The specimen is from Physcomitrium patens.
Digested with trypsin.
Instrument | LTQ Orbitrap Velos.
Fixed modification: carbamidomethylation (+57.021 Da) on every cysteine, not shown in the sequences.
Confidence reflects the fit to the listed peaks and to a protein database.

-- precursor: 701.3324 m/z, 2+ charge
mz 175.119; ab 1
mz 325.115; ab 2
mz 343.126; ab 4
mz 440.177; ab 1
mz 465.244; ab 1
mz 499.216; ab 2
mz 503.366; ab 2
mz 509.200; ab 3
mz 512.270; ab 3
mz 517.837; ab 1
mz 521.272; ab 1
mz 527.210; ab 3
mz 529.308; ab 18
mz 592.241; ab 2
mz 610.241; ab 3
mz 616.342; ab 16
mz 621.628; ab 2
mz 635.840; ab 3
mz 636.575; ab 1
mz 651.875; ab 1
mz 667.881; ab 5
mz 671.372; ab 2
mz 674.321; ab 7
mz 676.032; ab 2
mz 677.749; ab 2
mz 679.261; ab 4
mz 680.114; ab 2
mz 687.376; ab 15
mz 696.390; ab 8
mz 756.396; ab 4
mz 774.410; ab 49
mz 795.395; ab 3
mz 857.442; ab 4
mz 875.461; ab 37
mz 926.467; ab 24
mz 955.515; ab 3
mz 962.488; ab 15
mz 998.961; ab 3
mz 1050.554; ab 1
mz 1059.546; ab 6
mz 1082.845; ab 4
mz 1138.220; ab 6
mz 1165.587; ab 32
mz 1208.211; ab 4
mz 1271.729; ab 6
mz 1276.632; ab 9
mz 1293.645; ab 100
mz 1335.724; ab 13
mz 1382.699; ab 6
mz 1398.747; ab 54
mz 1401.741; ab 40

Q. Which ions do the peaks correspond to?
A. y1 +R = 175.119, y5 = 529.308, y6 +S = 616.342, y7 +A = 687.376, y8 +S = 774.410, y9 +T = 875.461, y10 +S = 962.488, y11 +P = 1059.546, b4 = 343.126, b5 +P = 440.177, b6 +S = 527.210, y8-18 = 756.396, y9-18 = 857.442, y11-18(2+) = 521.272, b4-18 = 325.115, b6-18 = 509.200, b7-18 = 610.241, a6 = 499.216

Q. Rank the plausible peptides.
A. (-17.03)-QSSGPSTSASPSGLR
Match probability: 0.99
Other possibilities: none

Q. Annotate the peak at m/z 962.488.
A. Ion: y10. m/z: 962.488. Corresponds to the last 10 residues (STSASPSGLR), charge 1+.

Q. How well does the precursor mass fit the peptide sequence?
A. The theoretical m/z is 701.3339, which gives an error of -2.1 ppm.